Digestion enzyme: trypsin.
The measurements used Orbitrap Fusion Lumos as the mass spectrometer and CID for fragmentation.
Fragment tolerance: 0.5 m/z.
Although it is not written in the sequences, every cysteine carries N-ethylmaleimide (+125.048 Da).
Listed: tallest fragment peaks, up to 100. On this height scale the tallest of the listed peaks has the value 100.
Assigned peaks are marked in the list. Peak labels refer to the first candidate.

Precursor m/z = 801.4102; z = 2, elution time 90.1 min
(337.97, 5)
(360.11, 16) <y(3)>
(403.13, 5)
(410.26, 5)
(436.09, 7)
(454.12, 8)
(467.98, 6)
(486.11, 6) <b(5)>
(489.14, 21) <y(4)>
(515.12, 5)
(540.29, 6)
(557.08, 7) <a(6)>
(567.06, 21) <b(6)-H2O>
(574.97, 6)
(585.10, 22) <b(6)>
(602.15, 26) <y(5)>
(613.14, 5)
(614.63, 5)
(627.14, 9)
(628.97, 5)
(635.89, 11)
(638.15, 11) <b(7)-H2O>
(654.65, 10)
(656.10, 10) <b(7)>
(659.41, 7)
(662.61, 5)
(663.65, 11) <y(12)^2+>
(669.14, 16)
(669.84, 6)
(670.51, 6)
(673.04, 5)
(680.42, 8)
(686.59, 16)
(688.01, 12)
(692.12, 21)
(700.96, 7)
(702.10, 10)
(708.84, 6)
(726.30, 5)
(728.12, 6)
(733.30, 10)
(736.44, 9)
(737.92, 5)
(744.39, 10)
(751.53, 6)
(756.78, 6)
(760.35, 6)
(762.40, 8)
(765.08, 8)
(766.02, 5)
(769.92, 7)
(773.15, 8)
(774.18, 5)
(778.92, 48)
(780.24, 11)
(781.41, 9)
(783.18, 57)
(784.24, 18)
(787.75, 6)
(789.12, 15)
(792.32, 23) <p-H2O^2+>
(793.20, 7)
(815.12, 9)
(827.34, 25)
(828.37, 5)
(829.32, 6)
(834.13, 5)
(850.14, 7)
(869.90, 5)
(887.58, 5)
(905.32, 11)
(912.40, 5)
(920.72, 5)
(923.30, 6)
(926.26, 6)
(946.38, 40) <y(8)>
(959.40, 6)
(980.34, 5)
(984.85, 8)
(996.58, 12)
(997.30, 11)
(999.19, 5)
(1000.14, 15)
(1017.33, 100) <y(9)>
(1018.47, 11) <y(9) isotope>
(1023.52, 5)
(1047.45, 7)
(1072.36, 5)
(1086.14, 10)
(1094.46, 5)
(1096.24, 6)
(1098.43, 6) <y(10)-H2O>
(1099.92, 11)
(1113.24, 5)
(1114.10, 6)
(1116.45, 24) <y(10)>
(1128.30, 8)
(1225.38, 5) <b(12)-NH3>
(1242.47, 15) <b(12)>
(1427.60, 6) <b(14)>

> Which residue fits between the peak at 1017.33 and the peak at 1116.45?
Gap of 99.12 observed, consistent with residue mass 99.07 for valine (V).

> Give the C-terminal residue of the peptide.
R = arginine.

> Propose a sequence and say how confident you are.
MSGPLVAMNVLEGQR
Probability: 99%
Other contenders: none

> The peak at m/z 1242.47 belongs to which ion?
For m/z 1242.47, the assignment is b(12): the first 12 residues (MSGPLVAMNVLE), charge 1+.

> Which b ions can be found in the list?
b5, b6, b7, b12 and b14.